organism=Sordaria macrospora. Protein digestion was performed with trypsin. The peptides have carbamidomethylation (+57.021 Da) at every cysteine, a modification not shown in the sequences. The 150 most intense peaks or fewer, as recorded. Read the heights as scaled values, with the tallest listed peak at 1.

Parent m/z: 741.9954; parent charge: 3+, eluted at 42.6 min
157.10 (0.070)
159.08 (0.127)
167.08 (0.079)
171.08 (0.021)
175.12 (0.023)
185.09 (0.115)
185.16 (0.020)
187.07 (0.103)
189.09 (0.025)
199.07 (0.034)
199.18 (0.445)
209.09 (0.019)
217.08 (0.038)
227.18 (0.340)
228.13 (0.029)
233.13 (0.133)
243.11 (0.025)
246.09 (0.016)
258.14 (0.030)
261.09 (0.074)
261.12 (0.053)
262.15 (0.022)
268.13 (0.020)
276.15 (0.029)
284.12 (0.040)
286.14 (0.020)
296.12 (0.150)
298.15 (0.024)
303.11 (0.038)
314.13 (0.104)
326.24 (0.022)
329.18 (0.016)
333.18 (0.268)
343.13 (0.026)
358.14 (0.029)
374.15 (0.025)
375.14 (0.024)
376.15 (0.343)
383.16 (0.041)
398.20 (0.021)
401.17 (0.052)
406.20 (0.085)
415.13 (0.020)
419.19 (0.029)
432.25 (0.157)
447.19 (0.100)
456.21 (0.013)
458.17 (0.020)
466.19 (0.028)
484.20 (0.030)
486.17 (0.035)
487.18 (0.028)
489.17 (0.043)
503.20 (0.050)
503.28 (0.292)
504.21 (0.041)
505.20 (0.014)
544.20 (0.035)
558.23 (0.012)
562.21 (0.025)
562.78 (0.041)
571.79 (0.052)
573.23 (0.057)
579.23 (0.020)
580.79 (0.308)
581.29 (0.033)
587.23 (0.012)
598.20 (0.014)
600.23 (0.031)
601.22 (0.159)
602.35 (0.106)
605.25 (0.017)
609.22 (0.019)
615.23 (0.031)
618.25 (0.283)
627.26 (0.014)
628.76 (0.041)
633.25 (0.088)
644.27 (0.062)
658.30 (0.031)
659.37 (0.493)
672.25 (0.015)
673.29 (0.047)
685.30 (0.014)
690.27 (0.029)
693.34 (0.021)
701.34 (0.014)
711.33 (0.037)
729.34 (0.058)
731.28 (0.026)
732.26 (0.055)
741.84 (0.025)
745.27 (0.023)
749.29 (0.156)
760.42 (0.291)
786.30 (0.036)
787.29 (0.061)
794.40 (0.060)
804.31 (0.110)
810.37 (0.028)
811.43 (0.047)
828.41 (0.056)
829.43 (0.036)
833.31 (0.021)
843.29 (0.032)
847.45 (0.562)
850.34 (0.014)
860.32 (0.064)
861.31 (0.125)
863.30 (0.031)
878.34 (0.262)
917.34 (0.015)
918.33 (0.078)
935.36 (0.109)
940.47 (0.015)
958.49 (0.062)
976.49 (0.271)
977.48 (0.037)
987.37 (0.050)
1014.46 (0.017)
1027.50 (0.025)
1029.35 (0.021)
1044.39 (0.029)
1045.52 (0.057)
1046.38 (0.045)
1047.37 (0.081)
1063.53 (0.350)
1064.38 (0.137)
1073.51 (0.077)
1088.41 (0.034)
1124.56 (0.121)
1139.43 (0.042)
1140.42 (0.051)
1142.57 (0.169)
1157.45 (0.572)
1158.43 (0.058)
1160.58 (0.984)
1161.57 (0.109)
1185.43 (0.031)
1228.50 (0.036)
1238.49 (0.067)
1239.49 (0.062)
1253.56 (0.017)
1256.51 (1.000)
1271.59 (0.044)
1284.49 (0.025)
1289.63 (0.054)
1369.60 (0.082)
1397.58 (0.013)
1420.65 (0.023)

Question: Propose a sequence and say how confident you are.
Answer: GEPYDAGNMEPSESTGVAVGEK (prob. 0.99)

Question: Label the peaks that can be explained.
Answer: 276.15 is y2, 333.18 is y3, 432.25 is y4, 503.28 is y5, 602.35 is y6, 659.37 is y7, 760.42 is y8, 847.45 is y9, 976.49 is y10, 1063.53 is y11, 1160.58 is y12, 580.79 is y12^2, 1289.63 is y13, 1420.65 is y14, 187.07 is b2, 284.12 is b3, 447.19 is b4, 562.21 is b5, 633.25 is b6, 690.27 is b7, 804.31 is b8, 935.36 is b9, 258.14 is y2-18, 829.43 is y9-18, 958.49 is y10-18, 1045.52 is y11-18, 1142.57 is y12-18, 571.79 is y12-18^2, 544.20 is b5-18, 615.23 is b6-18, 786.30 is b8-18, 787.29 is b8-17, 917.34 is b9-18, 918.33 is b9-17, 1046.38 is b10-18, 1047.37 is b10-17, 159.08 is a2, 419.19 is a4, 605.25 is a6, 157.10 is int. GV, 167.08 is int. PS-18, 171.08 is int. ST-18, 185.09 is int. PS, 189.09 is int. ST, 199.07 is int. SE-18, 217.08 is int. SE, 228.13 is int. GVA, 233.13 is int. PY-28, 243.11 is int. AGN, 246.09 is int. NM, 261.09 is int. ME, 261.12 is int. PY, 268.13 is int. VGE-18, 286.14 is int. VGE, 296.12 is int. EPS-18, 303.11 is int. GNM, 314.13 is int. EPS, 329.18 is int. TGVA, 358.14 is int. DAGN, 374.15 is int. AGNM, 376.15 is int. PYD, 401.17 is int. PSES, 504.21 is int. PYDAG, 618.25 is int. PYDAGN, 581.29 is y12^2 isotope

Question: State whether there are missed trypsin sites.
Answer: Count: 0.

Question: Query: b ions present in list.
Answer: b2, b3, b4, b5, b6, b7, b8 and b9.